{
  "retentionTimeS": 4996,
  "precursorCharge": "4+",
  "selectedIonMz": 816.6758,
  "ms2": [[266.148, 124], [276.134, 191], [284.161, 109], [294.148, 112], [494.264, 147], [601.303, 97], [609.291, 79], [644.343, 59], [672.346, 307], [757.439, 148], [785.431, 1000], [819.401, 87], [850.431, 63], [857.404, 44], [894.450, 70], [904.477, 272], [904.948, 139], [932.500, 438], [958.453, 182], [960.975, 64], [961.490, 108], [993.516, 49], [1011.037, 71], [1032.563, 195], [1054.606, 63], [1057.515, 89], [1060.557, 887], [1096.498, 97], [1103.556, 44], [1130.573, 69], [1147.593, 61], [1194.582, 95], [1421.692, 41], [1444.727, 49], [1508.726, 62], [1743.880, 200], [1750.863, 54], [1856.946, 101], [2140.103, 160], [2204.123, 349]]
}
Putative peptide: FRAPEALFQPSVLGLESGGIHVTTFN[Deamidated]SIM[Oxidation]K 0.98
Modifications: deamidation on N26 and oxidation on M29
Molecular formula: C148H231N37O44S
Monoisotopic mass: 3262.6696 Da
Precursor mass error: +1.4 ppm
Bond coverage: 16 of 29
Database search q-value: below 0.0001
Observed mass: 3262.674 Da
Order taken from the database: F1-E5, P10-G14, G18-I20, T24-F25, S27-I28, M29-K30
Assigned peaks: [(266.148, "PSV-H2O internal"), (276.134, "FQ internal"), (284.161, "PSV internal"), (294.148, "y2"), (494.264, "y4"), (601.303, "b5"), (609.291, "y5"), (672.346, "b6"), (757.439, "a7"), (785.431, "b7"), (819.401, "y15++"), (857.404, "y7"), (894.450, "y8-CH4SO"), (932.500, "b8"), (958.453, "y8"), (1032.563, "a9"), (1057.515, "y9"), (1060.557, "b9"), (1194.582, "y10"), (1421.692, "y13"), (1508.726, "y14"), (1743.880, "y17-CH4SO"), (1750.863, "y16"), (2204.123, "y21")]

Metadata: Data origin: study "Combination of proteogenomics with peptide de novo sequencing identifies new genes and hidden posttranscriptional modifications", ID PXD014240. The biological material was derived from Sordaria macrospora. Conditions of this sample: strain: R19027 (wild type); genotype: wild type; genome: PRJNA391581; material: mycelium; time: 7 days; medium: BMM liquid medium; method: trypsin digestion, pH 8. Digestion enzyme: trypsin.